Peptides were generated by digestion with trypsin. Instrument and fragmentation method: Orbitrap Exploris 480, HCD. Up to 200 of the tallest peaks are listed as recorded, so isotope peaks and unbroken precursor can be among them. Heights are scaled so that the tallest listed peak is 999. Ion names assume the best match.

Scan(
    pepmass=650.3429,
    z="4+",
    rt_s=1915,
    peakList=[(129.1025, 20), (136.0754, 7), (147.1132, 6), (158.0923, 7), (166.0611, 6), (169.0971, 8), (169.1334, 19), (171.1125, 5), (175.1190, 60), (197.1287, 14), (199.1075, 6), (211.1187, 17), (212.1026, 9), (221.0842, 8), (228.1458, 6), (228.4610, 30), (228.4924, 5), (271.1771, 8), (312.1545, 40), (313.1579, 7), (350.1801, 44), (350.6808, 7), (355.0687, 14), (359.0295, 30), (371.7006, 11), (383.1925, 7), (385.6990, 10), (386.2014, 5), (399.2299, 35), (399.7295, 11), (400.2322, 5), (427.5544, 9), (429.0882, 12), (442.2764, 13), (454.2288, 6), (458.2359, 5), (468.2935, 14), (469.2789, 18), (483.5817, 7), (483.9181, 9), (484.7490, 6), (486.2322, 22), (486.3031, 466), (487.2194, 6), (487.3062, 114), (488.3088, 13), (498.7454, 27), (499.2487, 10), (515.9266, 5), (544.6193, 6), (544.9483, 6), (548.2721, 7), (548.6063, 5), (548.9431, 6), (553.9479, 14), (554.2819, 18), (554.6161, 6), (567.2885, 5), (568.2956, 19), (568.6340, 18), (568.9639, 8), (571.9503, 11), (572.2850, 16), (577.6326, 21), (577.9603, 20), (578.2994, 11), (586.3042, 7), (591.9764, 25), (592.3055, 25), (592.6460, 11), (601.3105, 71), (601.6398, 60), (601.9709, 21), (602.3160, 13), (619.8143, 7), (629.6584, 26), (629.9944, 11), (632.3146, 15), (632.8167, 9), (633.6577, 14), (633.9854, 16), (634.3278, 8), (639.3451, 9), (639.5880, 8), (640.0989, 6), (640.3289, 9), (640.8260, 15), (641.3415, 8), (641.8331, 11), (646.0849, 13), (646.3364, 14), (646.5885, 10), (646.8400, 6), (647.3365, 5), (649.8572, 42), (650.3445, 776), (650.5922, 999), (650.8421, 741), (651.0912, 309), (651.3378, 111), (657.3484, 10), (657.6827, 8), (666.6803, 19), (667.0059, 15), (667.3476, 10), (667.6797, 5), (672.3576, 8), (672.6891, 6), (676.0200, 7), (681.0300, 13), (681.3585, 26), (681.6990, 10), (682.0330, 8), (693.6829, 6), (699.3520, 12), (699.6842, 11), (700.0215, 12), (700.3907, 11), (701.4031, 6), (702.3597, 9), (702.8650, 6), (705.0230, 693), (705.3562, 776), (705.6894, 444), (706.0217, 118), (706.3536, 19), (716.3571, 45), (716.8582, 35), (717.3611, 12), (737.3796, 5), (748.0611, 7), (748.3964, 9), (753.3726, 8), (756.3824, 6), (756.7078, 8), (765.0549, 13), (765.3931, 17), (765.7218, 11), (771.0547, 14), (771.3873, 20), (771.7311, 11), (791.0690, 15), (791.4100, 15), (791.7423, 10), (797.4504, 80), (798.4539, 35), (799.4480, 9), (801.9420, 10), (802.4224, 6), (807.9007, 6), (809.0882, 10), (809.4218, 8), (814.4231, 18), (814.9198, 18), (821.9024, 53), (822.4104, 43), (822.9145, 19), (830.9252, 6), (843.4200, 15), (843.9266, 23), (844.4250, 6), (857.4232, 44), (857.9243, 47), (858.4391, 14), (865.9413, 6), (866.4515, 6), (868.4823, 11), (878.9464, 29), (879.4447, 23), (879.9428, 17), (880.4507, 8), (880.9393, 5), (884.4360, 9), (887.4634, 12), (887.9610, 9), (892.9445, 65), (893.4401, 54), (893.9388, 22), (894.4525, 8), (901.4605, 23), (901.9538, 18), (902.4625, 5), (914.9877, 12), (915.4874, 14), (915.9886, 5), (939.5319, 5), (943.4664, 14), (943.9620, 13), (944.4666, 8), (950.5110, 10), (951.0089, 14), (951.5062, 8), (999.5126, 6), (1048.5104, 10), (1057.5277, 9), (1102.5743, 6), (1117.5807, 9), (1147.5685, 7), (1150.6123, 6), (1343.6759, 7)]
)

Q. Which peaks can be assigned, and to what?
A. y1 at 175.12 | y4 at 486.30 | y6 at 700.39 | y7 at 797.45 | y7 2+ at 399.23 | y8 at 868.48 | y9 at 939.53 | y11 at 1150.61 | y15 2+ at 801.94 | y17 2+ at 914.99 | y18 2+ at 950.51 | y21 3+ at 748.06 | y22 3+ at 791.07 | b2 at 228.15 | b4 at 486.23 | b6 at 699.35 | b6 2+ at 350.18 | b7 2+ at 385.70 | b9 2+ at 498.75 | b11 2+ at 640.83 | b11 3+ at 427.55 | b13 3+ at 483.58 | b15 3+ at 553.95 | b16 2+ at 865.94 | b16 3+ at 577.63 | b17 2+ at 901.46 | b17 3+ at 601.31 | b18 3+ at 633.66 | b19 2+ at 999.51 | b19 3+ at 666.68 | b20 3+ at 705.02 | b21 3+ at 737.38 | b22 3+ at 771.05 | y1-NH3 at 158.09 | y2-NH3 at 271.18 | y4-H2O at 468.29 | y4-NH3 at 469.28 | b2-NH3 at 211.12 | b7-NH3 at 753.37 | b11-NH3 2+ at 632.31 | b13-NH3 2+ at 716.36 | b15-NH3 2+ at 821.90 | b16-NH3 2+ at 857.42 | b17-NH3 2+ at 892.94 | b20-NH3 2+ at 1048.51 | b22-NH3 2+ at 1147.57 | a4 at 458.24 | precursor-NH3 4+ at 646.08 | precursor 4+ at 650.34 | internal AP at 169.10 | internal PV-CO at 169.13 | internal PT-CO at 171.11 | internal PV at 197.13 | internal PT at 199.11 | internal PN at 212.10 | internal PVD at 312.15 | internal APVD at 383.19 | internal PVD isotope at 313.16 | b6 2+ isotope at 350.68 | b7 2+ isotope at 386.20 | y7 2+ isotope at 399.73 | y7 2+ 2nd isotope at 400.23 | b13 3+ isotope at 483.92 | y4 isotope at 487.31 | y4 2nd isotope at 488.31 | b9 2+ isotope at 499.25 | b15 3+ isotope at 554.28 | b15 3+ 2nd isotope at 554.62 | b17 3+ isotope at 601.64 | b17 3+ 2nd isotope at 601.97 | b11-NH3 2+ isotope at 632.82 | precursor-NH3 4+ isotope at 646.34 | precursor-NH3 4+ 2nd isotope at 646.59 | precursor-NH3 4+ 3rd isotope at 646.84 | precursor 4+ isotope at 650.59 | precursor 4+ 2nd isotope at 650.84 | precursor 4+ 3rd isotope at 651.09 | b20 3+ isotope at 705.36 | b20 3+ 2nd isotope at 705.69 | b20 3+ 3rd isotope at 706.02 | b13-NH3 2+ isotope at 716.86 | b13-NH3 2+ 2nd isotope at 717.36 | y21 3+ isotope at 748.40 | b22 3+ isotope at 771.39 | y22 3+ isotope at 791.41 | y22 3+ 2nd isotope at 791.74 | y7 isotope at 798.45 | b15-NH3 2+ isotope at 822.41 | b15-NH3 2+ 2nd isotope at 822.91 | b16-NH3 2+ isotope at 857.92 | b17-NH3 2+ isotope at 893.44 | b17-NH3 2+ 2nd isotope at 893.94 | y17 2+ isotope at 915.49 | y17 2+ 2nd isotope at 915.99 | y18 2+ isotope at 951.01 | y18 2+ 2nd isotope at 951.51

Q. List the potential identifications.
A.
  AREEGRAPEQRPAPNAAPVDPTLR (prob. 99%)

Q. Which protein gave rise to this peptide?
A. Parafibromin (CDC73, Q6P1J9), residues 258 to 281.

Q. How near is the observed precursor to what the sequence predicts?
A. The m/z should be 650.3428 in theory, so the error is +0.1 ppm.